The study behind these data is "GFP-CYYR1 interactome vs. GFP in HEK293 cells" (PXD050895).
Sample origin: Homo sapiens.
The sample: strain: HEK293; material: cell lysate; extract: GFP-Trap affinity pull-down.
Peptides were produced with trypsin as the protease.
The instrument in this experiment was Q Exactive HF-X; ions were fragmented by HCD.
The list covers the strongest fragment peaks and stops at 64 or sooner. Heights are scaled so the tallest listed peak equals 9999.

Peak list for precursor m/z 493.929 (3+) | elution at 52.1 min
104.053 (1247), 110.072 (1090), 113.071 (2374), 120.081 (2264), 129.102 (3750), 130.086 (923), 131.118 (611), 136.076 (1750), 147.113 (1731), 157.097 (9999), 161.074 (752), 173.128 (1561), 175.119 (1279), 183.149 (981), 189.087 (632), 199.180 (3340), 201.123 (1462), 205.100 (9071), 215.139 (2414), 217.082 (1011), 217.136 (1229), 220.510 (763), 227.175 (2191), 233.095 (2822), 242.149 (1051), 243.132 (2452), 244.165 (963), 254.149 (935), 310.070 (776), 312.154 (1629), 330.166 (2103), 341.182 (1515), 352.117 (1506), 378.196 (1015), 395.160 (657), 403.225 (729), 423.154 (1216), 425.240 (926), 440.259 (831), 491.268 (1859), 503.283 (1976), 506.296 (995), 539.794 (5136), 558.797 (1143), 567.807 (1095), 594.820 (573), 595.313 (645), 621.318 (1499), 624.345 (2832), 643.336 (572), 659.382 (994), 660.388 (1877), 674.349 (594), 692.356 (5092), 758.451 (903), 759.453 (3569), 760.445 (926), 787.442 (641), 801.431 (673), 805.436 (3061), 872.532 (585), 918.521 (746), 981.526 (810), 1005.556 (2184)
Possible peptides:
1) TMLESLIADKSGSK (confidence 99%)
Mods: none
Bonds covered: 11 of 13
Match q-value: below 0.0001
Order not fixed by the main ion series: T1-M2, G12-S13
Assigned peaks: 147.113 = y1, 378.196 = y4, 506.296 = y5, 621.318 = y6, 692.356 = y7, 805.436 = y8, 403.225 = y8(2+), 918.521 = y9, 1005.556 = y10, 503.283 = y10(2+), 567.807 = y11(2+), 624.345 = y12(2+), 233.095 = b2, 595.313 = b11(2+), 129.102 = y1-H2O, 130.086 = y1-NH3, 674.349 = y7-H2O, 787.442 = y8-H2O, 558.797 = y11-H2O(2+), 205.100 = a2, 312.154 = int. LES-H2O, 330.166 = int. LES, 104.053 = immonium M